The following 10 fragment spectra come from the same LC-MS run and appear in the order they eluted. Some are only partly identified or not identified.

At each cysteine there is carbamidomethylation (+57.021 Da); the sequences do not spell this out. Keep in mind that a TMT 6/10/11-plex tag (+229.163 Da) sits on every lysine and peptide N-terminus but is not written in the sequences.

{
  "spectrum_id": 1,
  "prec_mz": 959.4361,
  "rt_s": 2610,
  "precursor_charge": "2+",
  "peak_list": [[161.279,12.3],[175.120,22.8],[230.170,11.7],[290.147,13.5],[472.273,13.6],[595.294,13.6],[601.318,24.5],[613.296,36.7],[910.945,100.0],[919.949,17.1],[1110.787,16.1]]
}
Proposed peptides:
  GGQEPAGAGSPS(+79.97)PPEDR: likely, 70%
  GGQEPAGAGS(+79.97)PSPPEDR: long shot, 20%
Matched peaks, taking the likeliest candidate: 175.120 is y1, 290.147 is y2, 613.296 is y5, 472.273 is b3, 601.318 is b4, 230.170 is intact tag

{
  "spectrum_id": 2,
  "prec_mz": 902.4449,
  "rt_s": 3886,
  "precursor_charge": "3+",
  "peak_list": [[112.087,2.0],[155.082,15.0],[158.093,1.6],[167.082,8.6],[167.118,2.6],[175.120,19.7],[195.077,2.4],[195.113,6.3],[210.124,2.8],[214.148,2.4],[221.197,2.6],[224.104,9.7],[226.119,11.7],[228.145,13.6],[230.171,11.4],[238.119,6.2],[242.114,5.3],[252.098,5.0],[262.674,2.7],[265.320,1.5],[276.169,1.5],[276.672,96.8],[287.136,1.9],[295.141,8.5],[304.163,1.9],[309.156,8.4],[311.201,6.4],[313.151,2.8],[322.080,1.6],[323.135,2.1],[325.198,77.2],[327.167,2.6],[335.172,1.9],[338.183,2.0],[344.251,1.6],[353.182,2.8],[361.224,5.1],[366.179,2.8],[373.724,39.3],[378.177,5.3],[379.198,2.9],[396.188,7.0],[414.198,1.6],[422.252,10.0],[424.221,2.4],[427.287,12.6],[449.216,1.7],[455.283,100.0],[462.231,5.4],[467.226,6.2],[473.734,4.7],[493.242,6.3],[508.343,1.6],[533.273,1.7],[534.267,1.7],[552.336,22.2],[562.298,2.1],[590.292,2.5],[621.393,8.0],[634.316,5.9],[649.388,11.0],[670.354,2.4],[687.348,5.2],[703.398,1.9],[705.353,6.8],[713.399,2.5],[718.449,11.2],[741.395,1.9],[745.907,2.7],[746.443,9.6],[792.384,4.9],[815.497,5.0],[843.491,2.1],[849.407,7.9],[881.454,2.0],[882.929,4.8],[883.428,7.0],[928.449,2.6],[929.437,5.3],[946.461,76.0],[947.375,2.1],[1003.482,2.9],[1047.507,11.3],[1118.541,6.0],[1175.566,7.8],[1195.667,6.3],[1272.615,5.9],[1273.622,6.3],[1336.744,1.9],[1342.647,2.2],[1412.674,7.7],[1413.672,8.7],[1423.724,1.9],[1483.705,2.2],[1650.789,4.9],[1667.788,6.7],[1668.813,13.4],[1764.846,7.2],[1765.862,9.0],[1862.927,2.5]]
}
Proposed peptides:
  PQPPPPPPS(+79.97)AASPGATPGSATASAER: very likely, 90%
Error: +2.5 ppm
Matched intensity: 55%
Matched peaks: 175.120 is y1, 304.163 is y2, 462.231 is y4, 533.273 is y5, 634.316 is y6, 705.353 is y7, 353.182 is y7++, 792.384 is y8, 849.407 is y9, 946.461 is y10, 473.734 is y10++, 1047.507 is y11, 1118.541 is y12, 1175.566 is y13, 1272.615 is y14, 455.283 is b2, 552.336 is b3, 649.388 is b4, 746.443 is b5, 843.491 is b6, 158.093 is y1-NH3, 287.136 is y2-NH3, 687.348 is y7-H2O, 928.449 is y10-H2O, 929.437 is y10-NH3, 1412.674 is y16-H2O, 1413.672 is y16-NH3, 1483.705 is y17-H2O, 1667.788 is y19-H3PO4, 1764.846 is y20-H3PO4, 882.929 is y20-H3PO4++, 427.287 is a2, 621.393 is a4, 718.449 is a5, 815.497 is a6, 155.082 is internal PG, 167.118 is internal PP-CO, 195.113 is internal PP, 224.104 is internal SPG-H2O, 226.119 is internal QP, 242.114 is internal SPG, 313.151 is internal ASPG, 327.167 is internal AASP, 414.198 is internal PGSAT, 424.221 is internal PGATP, 112.087 is imm(R-NH3), 230.171 is intact tag, 883.428 is y20-H3PO4++ isotope, 1273.622 is y14 isotope, 1765.862 is y20-H3PO4 isotope

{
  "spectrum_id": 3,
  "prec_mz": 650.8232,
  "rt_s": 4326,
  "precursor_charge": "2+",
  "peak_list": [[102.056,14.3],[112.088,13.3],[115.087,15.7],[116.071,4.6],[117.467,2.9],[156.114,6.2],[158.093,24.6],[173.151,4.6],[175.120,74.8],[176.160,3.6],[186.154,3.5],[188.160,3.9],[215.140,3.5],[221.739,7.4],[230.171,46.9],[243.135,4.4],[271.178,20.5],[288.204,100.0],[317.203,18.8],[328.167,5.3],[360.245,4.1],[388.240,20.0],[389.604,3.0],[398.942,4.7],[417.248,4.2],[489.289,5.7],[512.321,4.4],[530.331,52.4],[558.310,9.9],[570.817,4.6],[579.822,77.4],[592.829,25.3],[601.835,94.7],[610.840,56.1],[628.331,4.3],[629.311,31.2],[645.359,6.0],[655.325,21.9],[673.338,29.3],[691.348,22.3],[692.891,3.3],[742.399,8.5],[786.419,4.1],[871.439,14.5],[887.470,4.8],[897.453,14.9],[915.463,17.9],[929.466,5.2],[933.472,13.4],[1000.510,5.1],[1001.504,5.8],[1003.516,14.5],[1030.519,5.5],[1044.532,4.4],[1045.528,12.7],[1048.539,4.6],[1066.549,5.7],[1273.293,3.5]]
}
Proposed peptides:
  SATS(+79.97)DLELR: near certain, 98%
Error: +3.4 ppm
Matched intensity: 57%
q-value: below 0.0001
Matched peaks: 175.120 is y1, 288.204 is y2, 417.248 is y3, 530.331 is y4, 645.359 is y5, 317.203 is b1, 388.240 is b2, 489.289 is b3, 158.093 is y1-NH3, 271.178 is y2-NH3, 512.321 is y4-H2O, 628.331 is y5-NH3, 558.310 is b4-H3PO4, 673.338 is b5-H3PO4, 786.419 is b6-H3PO4, 915.463 is b7-H3PO4, 360.245 is a2, 601.835 is prec-H3PO4++, 215.140 is internal LE-CO, 243.135 is internal LE, 102.056 is imm(E), 112.088 is imm(R-NH3), 230.171 is intact tag

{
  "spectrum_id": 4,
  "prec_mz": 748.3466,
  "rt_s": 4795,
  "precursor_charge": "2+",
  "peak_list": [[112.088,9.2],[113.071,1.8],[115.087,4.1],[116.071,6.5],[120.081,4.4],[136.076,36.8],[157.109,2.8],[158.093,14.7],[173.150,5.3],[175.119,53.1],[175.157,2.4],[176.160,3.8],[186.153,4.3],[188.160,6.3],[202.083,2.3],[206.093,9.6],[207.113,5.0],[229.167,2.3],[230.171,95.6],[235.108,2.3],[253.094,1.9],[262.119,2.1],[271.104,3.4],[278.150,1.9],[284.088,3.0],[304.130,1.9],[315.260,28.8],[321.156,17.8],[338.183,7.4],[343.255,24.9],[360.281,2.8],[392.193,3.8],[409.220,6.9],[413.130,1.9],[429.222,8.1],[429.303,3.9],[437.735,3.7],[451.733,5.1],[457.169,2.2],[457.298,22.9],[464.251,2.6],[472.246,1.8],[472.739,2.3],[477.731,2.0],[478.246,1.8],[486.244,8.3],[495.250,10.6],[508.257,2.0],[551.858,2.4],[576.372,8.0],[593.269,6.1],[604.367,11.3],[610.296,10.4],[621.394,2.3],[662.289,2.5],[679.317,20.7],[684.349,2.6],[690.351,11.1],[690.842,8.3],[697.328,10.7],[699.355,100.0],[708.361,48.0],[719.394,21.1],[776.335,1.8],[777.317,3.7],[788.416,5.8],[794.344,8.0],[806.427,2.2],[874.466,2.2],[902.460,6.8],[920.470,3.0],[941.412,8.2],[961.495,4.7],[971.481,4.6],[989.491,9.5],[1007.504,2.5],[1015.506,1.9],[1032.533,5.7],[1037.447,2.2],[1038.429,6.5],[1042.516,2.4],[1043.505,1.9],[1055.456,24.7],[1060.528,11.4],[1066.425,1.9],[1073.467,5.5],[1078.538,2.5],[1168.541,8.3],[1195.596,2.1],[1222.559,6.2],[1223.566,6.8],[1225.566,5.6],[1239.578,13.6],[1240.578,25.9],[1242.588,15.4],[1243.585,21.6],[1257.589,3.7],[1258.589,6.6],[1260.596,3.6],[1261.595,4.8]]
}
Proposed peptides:
  INFDS(+79.97)NSAYR: very likely, 90%
  INFDSNS(+79.97)AYR: long shot, 10%
Error: +5.3 ppm
Matched intensity: 61%
Matched peaks, taking the likeliest candidate: 175.119 is y1, 338.183 is y2, 409.220 is y3, 610.296 is y5, 343.255 is b1, 457.298 is b2, 604.367 is b3, 719.394 is b4, 157.109 is y1-H2O, 158.093 is y1-NH3, 321.156 is y2-NH3, 392.193 is y3-NH3, 478.246 is y4-H2O, 593.269 is y5-NH3, 679.317 is y6-H3PO4, 794.344 is y7-H3PO4, 941.412 is y8-H3PO4, 1055.456 is y9-H3PO4, 788.416 is b5-H3PO4, 902.460 is b6-H3PO4, 989.491 is b7-H3PO4, 1060.528 is b8-H3PO4, 315.260 is a1, 429.303 is a2, 576.372 is a3, 699.355 is prec-H3PO4++, 202.083 is internal NS, 207.113 is internal AY-CO, 235.108 is internal AY, 262.119 is internal NF, 112.088 is imm(R-NH3), 120.081 is imm(F), 136.076 is imm(Y), 230.171 is intact tag

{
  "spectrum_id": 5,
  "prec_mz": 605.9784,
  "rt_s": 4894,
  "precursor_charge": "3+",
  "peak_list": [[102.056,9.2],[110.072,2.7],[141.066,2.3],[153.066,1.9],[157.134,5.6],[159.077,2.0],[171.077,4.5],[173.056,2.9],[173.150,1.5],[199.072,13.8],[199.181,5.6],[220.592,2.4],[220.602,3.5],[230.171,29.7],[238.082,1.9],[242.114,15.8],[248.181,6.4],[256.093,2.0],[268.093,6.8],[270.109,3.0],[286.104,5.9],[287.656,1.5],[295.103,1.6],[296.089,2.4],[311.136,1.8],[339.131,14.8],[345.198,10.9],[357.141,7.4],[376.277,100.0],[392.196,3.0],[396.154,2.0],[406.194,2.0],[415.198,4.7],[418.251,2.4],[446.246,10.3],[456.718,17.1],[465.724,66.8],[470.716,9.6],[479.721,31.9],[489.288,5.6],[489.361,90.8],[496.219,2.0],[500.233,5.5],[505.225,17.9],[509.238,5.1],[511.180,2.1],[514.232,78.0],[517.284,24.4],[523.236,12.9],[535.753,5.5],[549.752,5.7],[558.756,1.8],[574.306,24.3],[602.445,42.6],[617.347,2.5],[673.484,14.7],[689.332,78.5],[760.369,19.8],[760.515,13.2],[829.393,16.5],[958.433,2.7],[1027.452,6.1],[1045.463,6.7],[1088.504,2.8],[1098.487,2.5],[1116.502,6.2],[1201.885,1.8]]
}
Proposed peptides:
  DTAGDAS(+79.97)ESALLK: near certain, 99%
Error: +3.6 ppm
Matched intensity: 56%
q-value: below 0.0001
Matched peaks: 376.277 is y1, 489.361 is y2, 602.445 is y3, 673.484 is y4, 760.515 is y5, 345.198 is b1, 446.246 is b2, 517.284 is b3, 574.306 is b4, 689.332 is b5, 760.369 is b6, 829.393 is b7-H3PO4, 958.433 is b8-H3PO4, 1045.463 is b9-H3PO4, 1116.502 is b10-H3PO4, 418.251 is a2, 489.288 is a3, 141.066 is internal SA-H2O, 159.077 is internal SA, 173.056 is internal GD, 102.056 is imm(E), 230.171 is intact tag

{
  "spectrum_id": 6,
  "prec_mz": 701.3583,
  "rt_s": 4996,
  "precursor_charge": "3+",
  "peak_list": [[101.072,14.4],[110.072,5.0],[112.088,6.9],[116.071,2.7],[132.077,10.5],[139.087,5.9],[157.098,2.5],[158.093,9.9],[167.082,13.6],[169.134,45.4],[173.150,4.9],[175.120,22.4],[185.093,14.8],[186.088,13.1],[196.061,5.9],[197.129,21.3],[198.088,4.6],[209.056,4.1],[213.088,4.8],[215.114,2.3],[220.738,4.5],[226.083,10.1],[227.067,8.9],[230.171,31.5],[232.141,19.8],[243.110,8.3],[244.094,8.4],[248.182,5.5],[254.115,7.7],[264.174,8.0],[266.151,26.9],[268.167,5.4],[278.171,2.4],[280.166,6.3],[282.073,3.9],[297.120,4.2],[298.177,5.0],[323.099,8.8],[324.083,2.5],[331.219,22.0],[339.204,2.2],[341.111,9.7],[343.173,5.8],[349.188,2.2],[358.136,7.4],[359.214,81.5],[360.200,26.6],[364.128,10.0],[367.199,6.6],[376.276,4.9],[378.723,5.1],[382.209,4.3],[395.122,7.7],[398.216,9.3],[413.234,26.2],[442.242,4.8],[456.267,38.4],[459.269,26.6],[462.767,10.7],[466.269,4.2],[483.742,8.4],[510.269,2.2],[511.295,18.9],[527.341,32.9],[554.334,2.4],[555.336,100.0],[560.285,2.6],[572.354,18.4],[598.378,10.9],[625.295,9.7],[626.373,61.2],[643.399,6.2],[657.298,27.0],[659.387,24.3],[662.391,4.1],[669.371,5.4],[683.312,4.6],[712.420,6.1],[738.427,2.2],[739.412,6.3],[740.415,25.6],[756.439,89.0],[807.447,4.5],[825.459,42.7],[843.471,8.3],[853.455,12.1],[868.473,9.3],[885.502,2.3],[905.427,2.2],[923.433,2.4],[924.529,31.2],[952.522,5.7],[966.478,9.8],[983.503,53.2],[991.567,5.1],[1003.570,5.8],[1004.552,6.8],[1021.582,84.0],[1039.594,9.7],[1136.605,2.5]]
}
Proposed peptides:
  EPVANQDPVS(+79.97)PSLVQGR: near certain, 99%
Error: +5.8 ppm
Matched intensity: 80%
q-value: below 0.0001
Matched peaks: 175.120 is y1, 232.141 is y2, 360.200 is y3, 459.269 is y4, 572.354 is y5, 659.387 is y6, 756.439 is y7, 378.723 is y7++, 923.433 is y8, 560.285 is y10++, 359.214 is b1, 456.267 is b2, 555.336 is b3, 626.373 is b4, 740.415 is b5, 868.473 is b6, 983.503 is b7, 158.093 is y1-NH3, 215.114 is y2-NH3, 343.173 is y3-NH3, 442.242 is y4-NH3, 738.427 is y7-H2O, 739.412 is y7-NH3, 825.459 is y8-H3PO4, 905.427 is y8-H2O, 413.234 is y8-H3PO4++, 924.529 is y9-H3PO4, 462.767 is y9-H3PO4++, 1021.582 is y10-H3PO4, 511.295 is y10-H3PO4++, 1136.605 is y11-H3PO4, 966.478 is b7-NH3, 331.219 is a1, 527.341 is a3, 598.378 is a4, 712.420 is a5, 157.098 is internal PS-CO, 167.082 is internal PS-H2O, 169.134 is internal PV-CO, 185.093 is internal PS, 186.088 is internal AN, 197.129 is internal PV, 213.088 is internal DP, 243.110 is internal NQ, 244.094 is internal QD, 268.167 is internal PVA, 280.166 is internal PSL-H2O, 298.177 is internal PSL, 358.136 is internal NQD, 364.128 is internal PVS(+79.97), 382.209 is internal PVAN, 510.269 is internal PVANQ, 625.295 is internal PVANQD, 101.072 is imm(Q), 112.088 is imm(R-NH3), 230.171 is intact tag

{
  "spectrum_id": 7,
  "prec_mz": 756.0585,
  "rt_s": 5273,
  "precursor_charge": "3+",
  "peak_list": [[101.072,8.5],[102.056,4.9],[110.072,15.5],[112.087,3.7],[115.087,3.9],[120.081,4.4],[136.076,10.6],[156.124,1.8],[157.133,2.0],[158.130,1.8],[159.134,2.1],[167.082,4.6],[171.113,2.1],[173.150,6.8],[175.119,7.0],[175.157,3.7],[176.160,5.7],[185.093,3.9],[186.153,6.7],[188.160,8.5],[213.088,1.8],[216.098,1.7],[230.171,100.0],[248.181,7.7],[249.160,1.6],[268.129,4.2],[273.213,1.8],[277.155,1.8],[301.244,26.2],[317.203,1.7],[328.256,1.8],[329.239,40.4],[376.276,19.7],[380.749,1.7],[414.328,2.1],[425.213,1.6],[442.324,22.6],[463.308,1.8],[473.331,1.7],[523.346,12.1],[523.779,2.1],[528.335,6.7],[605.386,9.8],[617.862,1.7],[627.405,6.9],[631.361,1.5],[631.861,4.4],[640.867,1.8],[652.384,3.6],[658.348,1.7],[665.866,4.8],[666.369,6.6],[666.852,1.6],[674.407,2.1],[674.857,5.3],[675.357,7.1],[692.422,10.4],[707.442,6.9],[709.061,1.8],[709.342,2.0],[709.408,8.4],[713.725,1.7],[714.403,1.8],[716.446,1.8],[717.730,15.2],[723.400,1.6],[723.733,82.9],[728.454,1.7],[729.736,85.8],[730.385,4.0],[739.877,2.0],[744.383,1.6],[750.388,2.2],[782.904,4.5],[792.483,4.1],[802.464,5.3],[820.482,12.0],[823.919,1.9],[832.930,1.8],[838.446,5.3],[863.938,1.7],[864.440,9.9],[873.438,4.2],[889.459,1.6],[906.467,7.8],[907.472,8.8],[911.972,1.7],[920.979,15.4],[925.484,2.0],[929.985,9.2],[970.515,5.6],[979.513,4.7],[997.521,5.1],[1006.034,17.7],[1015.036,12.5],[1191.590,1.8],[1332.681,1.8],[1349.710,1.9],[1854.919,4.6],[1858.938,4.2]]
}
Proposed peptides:
  VIYSQPSTRS(+79.97)EGEFK: toss-up, 40%
  VIYSQPS(+79.97)TRSEGEFK: toss-up, 40%
  VIYSQPST(+79.97)RSEGEFK: long shot, 15%
Matched peaks, taking the likeliest candidate: 376.276 is y1, 523.346 is y2, 652.384 is y3, 709.408 is y4, 838.446 is y5, 329.239 is b1, 442.324 is b2, 605.386 is b3, 692.422 is b4, 820.482 is b5, 631.361 is b9++, 907.472 is y6-H3PO4, 674.857 is y10-H3PO4++, 863.938 is y13-H3PO4++, 674.407 is b4-H2O, 802.464 is b5-H2O, 665.866 is b10-H3PO4++, 730.385 is b11-H3PO4++, 301.244 is a1, 414.328 is a2, 792.483 is a5, 723.400 is prec-H3PO4+++, 750.388 is prec-NH3+++, 101.072 is imm(Q), 102.056 is imm(E), 112.087 is imm(R-NH3), 120.081 is imm(F), 136.076 is imm(Y), 230.171 is intact tag, 666.369 is b10-H3PO4++ isotope, 675.357 is y10-H3PO4++ isotope

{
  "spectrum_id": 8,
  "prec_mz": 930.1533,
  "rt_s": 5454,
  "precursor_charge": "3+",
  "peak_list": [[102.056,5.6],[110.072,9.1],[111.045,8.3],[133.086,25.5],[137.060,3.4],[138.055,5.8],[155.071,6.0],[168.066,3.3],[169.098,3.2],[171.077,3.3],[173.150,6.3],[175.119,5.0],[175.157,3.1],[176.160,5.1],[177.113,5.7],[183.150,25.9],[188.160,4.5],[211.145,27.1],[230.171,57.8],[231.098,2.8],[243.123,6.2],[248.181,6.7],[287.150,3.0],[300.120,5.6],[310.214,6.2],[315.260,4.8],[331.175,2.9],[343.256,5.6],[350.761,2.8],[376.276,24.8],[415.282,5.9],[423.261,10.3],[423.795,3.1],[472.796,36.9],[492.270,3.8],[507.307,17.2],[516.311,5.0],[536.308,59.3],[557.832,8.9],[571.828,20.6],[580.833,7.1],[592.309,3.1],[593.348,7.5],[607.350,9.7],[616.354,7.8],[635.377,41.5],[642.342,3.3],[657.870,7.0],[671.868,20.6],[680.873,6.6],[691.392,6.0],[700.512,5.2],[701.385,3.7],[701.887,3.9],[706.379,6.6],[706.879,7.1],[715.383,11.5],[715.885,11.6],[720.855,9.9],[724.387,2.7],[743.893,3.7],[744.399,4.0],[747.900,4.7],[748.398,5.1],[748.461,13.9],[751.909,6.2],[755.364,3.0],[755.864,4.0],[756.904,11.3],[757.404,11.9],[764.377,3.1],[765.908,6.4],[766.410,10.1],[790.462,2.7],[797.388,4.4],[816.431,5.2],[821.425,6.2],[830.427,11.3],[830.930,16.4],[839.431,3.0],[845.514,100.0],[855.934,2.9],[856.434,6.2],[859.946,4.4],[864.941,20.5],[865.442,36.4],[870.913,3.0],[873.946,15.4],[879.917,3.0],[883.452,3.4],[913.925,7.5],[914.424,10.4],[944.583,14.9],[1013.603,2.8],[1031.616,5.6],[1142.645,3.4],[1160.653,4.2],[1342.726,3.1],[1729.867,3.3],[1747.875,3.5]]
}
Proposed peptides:
  LKEDS(+79.97)EAESTESVPLVCK: near certain, 99%
Error: +5.7 ppm
Matched intensity: 66%
Matched peaks: 376.276 is y1, 536.308 is y2, 635.377 is y3, 748.461 is y4, 845.514 is y5, 423.261 is y5++, 1031.616 is y7, 516.311 is y7++, 1160.653 is y8, 580.833 is y8++, 839.431 is y13++, 343.256 is b1, 700.512 is b2, 350.761 is b2++, 415.282 is b3++, 944.583 is b4, 472.796 is b4++, 720.855 is b8++, 764.377 is b9++, 1013.603 is b5-H3PO4, 507.307 is b5-H3PO4++, 1142.645 is b6-H3PO4, 571.828 is b6-H3PO4++, 607.350 is b7-H3PO4++, 1342.726 is b8-H3PO4, 671.868 is b8-H3PO4++, 715.383 is b9-H3PO4++, 755.364 is b9-H2O++, 755.864 is b9-NH3++, 765.908 is b10-H3PO4++, 830.427 is b11-H3PO4++, 873.946 is b12-H3PO4++, 913.925 is b12-H2O++, 914.424 is b12-NH3++, 315.260 is a1, 183.150 is internal PL-CO, 211.145 is internal PL, 231.098 is internal TE, 310.214 is internal VPL, 102.056 is imm(E), 230.171 is intact tag, 715.885 is b9-H3PO4++ isotope, 766.410 is b10-H3PO4++ isotope, 830.930 is b11-H3PO4++ isotope

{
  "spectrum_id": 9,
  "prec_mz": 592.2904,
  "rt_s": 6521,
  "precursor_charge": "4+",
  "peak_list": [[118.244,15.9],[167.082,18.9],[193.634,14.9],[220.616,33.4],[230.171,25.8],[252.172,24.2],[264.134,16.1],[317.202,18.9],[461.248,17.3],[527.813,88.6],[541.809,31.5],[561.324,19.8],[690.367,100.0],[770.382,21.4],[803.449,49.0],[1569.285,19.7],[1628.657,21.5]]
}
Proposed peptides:
  SPFEIIS(+79.97)PPASPPEM(+15.99)TGQR: likely, 75%
  SPFEIISPPAS(+79.97)PPEM(+15.99)TGQR: long shot, 10%
Matched peaks, taking the likeliest candidate: 461.248 is y4, 317.202 is b1, 561.324 is b3, 690.367 is b4, 803.449 is b5, 770.382 is y7-CH4SO, 230.171 is intact tag

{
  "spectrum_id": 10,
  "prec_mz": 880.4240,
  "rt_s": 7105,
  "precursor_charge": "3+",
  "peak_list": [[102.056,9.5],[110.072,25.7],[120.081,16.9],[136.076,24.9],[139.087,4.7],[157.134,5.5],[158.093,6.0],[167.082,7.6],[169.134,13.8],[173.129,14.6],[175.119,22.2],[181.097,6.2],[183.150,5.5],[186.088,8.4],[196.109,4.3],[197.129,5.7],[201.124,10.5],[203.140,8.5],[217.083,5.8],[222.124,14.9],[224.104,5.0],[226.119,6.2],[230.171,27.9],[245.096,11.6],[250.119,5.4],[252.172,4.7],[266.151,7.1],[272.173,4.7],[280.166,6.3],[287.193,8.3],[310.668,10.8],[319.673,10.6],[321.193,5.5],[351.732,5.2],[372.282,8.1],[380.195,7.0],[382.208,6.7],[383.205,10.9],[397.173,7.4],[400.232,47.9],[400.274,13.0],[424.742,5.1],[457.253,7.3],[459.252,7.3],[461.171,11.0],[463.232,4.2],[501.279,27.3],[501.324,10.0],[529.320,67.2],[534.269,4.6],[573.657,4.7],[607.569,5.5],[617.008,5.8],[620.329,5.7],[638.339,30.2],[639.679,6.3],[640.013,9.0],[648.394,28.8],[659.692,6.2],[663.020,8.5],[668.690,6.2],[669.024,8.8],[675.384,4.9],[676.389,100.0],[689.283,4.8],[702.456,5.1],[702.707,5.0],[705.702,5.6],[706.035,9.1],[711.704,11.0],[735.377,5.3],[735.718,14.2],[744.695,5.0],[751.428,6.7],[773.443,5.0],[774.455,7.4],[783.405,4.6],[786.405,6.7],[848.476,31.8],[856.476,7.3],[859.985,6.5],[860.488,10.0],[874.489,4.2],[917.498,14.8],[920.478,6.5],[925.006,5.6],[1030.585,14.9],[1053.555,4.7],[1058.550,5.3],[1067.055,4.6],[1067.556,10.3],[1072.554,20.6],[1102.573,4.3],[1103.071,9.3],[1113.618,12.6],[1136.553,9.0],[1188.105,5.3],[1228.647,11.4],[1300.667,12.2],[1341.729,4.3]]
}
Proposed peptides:
  GLEFPM(+15.99)TDLDM(+15.99)LS(+79.97)PIHTPQR: near certain, 99%
Error: +4.8 ppm
Matched intensity: 59%
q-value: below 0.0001
Matched peaks: 175.119 is y1, 400.232 is y3, 501.279 is y4, 638.339 is y5, 319.673 is y5++, 751.428 is y6, 848.476 is y7, 424.742 is y7++, 287.193 is b1, 400.274 is b2, 529.320 is b3, 676.389 is b4, 773.443 is b5, 920.478 is b6, 1136.553 is b8, 158.093 is y1-NH3, 383.205 is y3-NH3, 620.329 is y5-H2O, 310.668 is y5-H2O++, 917.498 is y8-H3PO4, 459.252 is y8-H3PO4++, 1030.585 is y9-H3PO4, 856.476 is b6-CH4SO, 1072.554 is b8-CH4SO, 1300.667 is b10-CH4SO, 372.282 is a2, 501.324 is a3, 648.394 is a4, 217.083 is internal TD, 226.119 is internal PQ, 245.096 is internal PM(+15.99), 461.171 is internal PM(+15.99)TD, 689.283 is internal PM(+15.99)TDLD, 102.056 is imm(E), 110.072 is imm(H), 120.081 is imm(F), 230.171 is intact tag

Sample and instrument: This sample is of Mus musculus origin. Experimental condition: method: TMT labelled, phosphopeptide enrichment, LC-MS/MS. Cleavage enzyme: trypsin. The fragmentation method was HCD.